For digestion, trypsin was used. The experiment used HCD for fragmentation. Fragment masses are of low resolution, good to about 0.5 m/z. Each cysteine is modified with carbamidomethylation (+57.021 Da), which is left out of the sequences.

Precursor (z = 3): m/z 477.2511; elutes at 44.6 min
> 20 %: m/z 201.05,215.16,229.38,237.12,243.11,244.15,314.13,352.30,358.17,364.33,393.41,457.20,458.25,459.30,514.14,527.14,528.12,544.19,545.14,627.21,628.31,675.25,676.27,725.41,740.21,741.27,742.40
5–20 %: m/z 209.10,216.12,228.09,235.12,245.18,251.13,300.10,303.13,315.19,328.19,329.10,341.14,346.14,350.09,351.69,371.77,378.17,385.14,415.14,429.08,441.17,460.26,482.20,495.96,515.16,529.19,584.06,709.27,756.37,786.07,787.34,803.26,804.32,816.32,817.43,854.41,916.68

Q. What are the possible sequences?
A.
1) DVLEAVQMSVNPK (99%)

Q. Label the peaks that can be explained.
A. 244.15 = y2, 215.16 = b2, 675.25 = y6, 544.19 = y5, 528.12 = b5, 457.20 = y4 or b4, 314.13 = b6++, 627.21 = b6, 358.17 = y3, 545.14 = y5 13C, 529.19 = b5 13C, 378.17 = b7++, 803.26 = y7, 300.10 = a3, 328.19 = b3, 341.14 = y3-NH3

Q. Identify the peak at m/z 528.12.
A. What appears at m/z 528.12 is b5, namely the first 5 residues (DVLEA), charge 1+.